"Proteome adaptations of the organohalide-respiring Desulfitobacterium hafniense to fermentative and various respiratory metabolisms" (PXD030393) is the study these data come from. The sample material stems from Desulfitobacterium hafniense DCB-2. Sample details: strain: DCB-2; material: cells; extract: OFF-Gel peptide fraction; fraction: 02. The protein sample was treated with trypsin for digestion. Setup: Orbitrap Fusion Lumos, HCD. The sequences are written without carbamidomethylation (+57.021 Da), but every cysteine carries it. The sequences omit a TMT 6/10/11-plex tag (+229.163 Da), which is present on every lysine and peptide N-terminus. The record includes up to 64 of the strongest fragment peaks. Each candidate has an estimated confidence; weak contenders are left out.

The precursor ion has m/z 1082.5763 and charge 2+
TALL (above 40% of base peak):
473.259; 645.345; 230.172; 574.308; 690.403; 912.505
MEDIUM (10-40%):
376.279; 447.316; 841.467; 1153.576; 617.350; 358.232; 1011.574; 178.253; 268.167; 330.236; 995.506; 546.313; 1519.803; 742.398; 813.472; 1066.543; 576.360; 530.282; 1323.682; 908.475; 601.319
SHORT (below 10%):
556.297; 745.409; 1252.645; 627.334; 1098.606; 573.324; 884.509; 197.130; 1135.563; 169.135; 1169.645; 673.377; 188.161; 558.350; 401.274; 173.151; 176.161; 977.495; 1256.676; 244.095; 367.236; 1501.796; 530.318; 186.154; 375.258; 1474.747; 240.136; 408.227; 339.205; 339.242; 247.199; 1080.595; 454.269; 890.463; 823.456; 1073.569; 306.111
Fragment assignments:
mz,ion
376.279,y1
447.316,y2
576.360,y3
690.403,y4
908.475,y5
995.506,y6
1066.543,y7
1153.576,y8
1252.645,y9
1323.682,y10
1519.803,y12
358.232,b1
473.259,b2
574.308,b3
645.345,b4
742.398,b5
841.467,b6
912.505,b7
1011.574,b8
1098.606,b9
1169.645,b10
1256.676,b11
1474.747,b12
558.350,y3-18
673.377,y4-17
890.463,y5-18
977.495,y6-18
1135.563,y8-18
1501.796,y12-18
556.297,b3-18
627.334,b4-18
823.456,b6-18
1080.595,b9-18
330.236,a1
546.313,a3
617.350,a4
813.472,a6
884.509,a7
1073.569,p-18^2
169.135,int. PV-28
197.130,int. PV
244.095,int. NE
268.167,int. APV
306.111,int. SW[+31.9898]
339.205,int. APVA
367.236,int. PVAV
454.269,int. PVAVS
230.172,intact tag
Possible identities:
* QDTAPVAVSASW[+31.9898]NEAK, probability 0.90
Mass error: +7.7 ppm; Explained intensity: 89%; From protein: Putative cell wall binding repeat 2-containing protein (Dhaf_4483, B8FWI6); Position in protein: 343-358; Organism: Desulfitobacterium hafniense; Observed mass: 2163.138 Da; Order not shown by the fragments: none